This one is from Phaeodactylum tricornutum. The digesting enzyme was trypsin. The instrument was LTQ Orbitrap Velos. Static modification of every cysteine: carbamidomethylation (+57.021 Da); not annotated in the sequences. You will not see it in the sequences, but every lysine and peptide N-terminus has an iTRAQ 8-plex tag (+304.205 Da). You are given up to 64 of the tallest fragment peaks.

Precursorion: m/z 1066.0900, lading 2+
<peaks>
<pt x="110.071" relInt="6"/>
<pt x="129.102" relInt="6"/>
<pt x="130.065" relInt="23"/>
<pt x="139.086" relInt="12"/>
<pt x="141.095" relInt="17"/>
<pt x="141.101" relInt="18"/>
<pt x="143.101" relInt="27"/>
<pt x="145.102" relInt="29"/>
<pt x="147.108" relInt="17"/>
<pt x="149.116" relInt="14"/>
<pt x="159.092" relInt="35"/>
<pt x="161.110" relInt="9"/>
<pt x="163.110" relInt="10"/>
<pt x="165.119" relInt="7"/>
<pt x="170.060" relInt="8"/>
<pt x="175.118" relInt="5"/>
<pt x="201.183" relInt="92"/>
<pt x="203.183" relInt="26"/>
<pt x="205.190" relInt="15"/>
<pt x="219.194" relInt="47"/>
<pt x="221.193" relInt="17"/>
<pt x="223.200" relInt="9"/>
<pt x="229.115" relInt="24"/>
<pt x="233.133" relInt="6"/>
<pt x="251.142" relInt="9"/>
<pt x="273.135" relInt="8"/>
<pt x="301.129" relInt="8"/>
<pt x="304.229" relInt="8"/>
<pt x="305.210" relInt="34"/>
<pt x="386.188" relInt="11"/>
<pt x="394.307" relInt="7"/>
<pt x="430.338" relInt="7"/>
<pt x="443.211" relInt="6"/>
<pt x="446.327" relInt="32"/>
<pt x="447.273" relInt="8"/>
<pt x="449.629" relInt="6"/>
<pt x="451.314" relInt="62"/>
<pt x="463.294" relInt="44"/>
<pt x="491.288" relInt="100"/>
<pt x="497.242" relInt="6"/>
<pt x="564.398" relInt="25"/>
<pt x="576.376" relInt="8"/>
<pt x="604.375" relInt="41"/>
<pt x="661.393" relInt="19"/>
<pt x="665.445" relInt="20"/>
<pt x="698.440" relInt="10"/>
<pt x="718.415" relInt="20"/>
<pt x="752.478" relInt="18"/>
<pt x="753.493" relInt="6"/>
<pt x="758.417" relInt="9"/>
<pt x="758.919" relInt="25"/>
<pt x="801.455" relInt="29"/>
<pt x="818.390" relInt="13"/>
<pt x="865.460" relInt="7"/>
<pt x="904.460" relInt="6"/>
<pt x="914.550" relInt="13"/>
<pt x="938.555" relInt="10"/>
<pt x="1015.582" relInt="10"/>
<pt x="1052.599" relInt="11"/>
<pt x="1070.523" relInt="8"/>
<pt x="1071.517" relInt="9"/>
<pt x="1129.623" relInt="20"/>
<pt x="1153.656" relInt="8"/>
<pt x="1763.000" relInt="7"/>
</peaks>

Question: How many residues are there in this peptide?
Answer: Its length is 13 residues.

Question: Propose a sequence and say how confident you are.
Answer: WLGGM(+15.99)LTNWSTLK [high]

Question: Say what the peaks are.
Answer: 491.288 b(1); 451.314 y(1); 463.294 a(1); 604.375 b(2); 159.092 immonium W; 305.210 whole tag; 801.455 b(5)-CH4SO; 564.398 y(2); 665.445 y(3); 718.415 b(4); 1129.623 b(8)-CH4SO; 661.393 b(3); 752.478 y(4); 1052.599 y(6); 938.555 y(5); 1015.582 b(7)-CH4SO; 576.376 a(2)